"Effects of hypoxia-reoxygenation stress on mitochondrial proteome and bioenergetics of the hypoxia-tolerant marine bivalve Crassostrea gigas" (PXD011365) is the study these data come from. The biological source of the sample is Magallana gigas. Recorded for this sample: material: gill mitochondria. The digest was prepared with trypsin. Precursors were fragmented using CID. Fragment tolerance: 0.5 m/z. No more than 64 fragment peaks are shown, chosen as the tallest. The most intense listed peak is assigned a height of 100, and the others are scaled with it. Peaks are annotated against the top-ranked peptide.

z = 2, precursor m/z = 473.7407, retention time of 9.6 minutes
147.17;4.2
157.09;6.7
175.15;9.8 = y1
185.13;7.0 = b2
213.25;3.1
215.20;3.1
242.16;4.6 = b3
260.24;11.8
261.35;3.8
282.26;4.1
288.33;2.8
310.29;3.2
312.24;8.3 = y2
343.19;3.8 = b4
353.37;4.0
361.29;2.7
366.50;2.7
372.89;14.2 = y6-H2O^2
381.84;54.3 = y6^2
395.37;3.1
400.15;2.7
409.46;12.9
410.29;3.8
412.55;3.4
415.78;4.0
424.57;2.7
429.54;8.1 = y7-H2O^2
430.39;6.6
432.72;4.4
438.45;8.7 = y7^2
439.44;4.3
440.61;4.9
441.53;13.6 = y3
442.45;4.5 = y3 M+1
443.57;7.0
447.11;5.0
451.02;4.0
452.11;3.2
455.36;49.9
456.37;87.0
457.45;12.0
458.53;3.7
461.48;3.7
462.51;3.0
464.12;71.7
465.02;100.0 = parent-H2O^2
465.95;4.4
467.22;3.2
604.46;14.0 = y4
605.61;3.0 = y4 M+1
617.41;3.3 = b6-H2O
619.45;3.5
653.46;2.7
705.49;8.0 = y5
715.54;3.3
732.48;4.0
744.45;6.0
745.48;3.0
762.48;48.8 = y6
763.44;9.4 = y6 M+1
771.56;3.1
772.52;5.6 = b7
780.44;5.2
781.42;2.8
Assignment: AIGTYEHR (99%)
PTMs: none
Elemental formula: C41H63N13O13
Calculated monoisotopic mass: 945.4668 Da
Bonds covered: 7 of 7
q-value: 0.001
Measured neutral mass: 945.467 Da